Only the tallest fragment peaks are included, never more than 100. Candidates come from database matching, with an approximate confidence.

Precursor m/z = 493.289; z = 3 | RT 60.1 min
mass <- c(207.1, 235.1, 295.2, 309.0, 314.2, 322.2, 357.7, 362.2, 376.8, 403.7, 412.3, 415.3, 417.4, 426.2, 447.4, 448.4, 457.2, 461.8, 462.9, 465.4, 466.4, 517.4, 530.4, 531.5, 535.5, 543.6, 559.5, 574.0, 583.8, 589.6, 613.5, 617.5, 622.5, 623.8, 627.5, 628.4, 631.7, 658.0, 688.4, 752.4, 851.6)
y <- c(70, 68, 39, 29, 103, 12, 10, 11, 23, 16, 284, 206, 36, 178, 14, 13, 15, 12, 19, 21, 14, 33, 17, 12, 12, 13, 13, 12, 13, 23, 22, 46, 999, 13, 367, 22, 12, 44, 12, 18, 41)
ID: YAPLH[+57.0215]LVPLIER
Est. probability: 0.70
Not ruled out: nothing close
Precursor neutral mass: 1476.845 Da
Peaks accounted for:
y10++	622.5
y5+	627.5
y10+++	415.3
b7++	426.2
b3-H2O+ or y5++	314.2
a2+	207.1
b2+	235.1
y11++	658.0
b7+	851.6
y8++	517.4
b6++	376.8
y5+ iso1	628.4
y10-H2O++	613.5
b6+	752.4

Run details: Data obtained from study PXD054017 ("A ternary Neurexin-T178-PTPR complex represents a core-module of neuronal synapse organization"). The study's record names Mus musculus and Rattus norvegicus. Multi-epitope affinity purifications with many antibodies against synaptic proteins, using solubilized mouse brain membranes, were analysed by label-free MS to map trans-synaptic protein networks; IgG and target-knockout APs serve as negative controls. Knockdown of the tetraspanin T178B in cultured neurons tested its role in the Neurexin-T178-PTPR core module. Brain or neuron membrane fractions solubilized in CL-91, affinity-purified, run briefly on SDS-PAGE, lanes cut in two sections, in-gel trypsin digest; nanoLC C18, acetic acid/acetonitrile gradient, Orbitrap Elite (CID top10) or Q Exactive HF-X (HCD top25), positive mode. Experimental condition: material: brain membrane fraction; treatment: affinity purification with anti-RTN4R; method: Orbitrap Elite, CID top10. The proteins underwent trypsin digestion. Fragment m/z values are accurate only to about 0.5.